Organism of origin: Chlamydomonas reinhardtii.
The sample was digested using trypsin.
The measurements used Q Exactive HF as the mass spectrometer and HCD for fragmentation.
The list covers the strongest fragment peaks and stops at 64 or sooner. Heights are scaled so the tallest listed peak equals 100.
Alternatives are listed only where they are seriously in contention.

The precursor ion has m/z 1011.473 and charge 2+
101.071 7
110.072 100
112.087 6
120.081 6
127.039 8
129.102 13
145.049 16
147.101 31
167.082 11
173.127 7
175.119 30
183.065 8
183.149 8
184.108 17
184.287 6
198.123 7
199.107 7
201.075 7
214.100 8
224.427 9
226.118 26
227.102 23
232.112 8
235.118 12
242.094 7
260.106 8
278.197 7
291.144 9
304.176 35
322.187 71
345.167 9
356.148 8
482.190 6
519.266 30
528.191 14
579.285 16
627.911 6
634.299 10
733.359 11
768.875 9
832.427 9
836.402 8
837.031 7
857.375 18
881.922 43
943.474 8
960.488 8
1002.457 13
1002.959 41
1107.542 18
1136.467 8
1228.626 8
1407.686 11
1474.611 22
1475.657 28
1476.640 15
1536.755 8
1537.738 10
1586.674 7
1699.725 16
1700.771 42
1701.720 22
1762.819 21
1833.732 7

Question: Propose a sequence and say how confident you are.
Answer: {"QMPEEGDKFQVVDASWR": 0.99}

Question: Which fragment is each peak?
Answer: a1 = 101.071; imm. R-NH3 = 112.087; imm. F = 120.081; y1 = 175.119; a2 = 232.112; b2-H2O = 242.094; b2 = 260.106; y4 = 519.266; internal PEEGD = 528.191; y5 = 634.299; y6 = 733.359; y13^2 = 768.875; y7 = 832.427; y15^2 = 881.922; y8-NH3 = 943.474; y8 = 960.488; parent-H2O^2 = 1002.457; parent-NH3^2 = 1002.959; y9 = 1107.542; y12 = 1407.686; y13 = 1536.755; y15 = 1762.819

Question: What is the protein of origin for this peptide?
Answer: AAA+ ATPase domain-containing protein (CHLRE_16g685450v5, A0A2K3CUR8), residues 1074 to 1090.

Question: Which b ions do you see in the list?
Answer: b2.

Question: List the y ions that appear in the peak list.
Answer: y1, y4, y5, y6, y7, y8, y9, y12, y13 and y15.